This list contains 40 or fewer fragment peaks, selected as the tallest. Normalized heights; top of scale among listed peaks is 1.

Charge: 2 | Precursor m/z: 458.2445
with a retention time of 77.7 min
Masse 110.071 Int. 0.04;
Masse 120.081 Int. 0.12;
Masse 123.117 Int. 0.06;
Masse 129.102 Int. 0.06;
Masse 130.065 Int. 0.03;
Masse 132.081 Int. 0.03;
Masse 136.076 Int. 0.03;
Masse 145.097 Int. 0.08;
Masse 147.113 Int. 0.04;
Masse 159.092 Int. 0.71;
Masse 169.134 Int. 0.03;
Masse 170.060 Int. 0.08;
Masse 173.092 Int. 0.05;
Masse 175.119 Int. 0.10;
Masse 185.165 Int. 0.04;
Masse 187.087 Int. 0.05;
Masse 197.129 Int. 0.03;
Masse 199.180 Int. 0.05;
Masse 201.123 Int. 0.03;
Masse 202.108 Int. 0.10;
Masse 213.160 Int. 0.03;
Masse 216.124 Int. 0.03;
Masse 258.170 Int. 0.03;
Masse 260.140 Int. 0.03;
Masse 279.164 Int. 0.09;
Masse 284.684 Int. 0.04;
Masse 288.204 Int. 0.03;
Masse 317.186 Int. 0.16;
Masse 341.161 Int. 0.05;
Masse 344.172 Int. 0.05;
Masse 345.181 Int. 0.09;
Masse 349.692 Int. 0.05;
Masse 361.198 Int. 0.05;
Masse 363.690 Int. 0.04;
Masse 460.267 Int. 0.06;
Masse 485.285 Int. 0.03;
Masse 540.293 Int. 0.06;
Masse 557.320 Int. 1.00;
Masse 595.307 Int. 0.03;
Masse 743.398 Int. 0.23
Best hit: ATWPVWR
Certainty: high, 99%
PTMs: none | Precursor mass error: -2.0 ppm | Cleavages seen: 5 of 6 | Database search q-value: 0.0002 | From protein: Unconventional myosin-Ie (Myo1e, E9Q634) | Taxon: Mus musculus | Precursor neutral mass: 914.474 Da | Residues the ladder does not order: A1-T2
Matched peaks: 145.097: a(2); 159.092: imm. W; 169.134: PV-CO internal; 173.092: b(2); 175.119: y(1); 197.129: PV internal; 279.164: y(4)^2; 341.161: b(3)-H2O; 344.172: y(2)-NH3; 361.198: y(2); 363.690: y(5)-NH3^2; 460.267: y(3); 540.293: y(4)-NH3; 557.320: y(4); 743.398: y(5)

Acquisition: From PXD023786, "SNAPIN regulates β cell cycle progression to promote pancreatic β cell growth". Organism(s): Mus musculus. The sample: strain: Min6; material: pancreatic beta cell line cells; treatment: anti-Flag pull-down; extract: Flag immunoprecipitation eluate. The protease here was trypsin. Spectra from Orbitrap Fusion Lumos, fragmentation method HCD.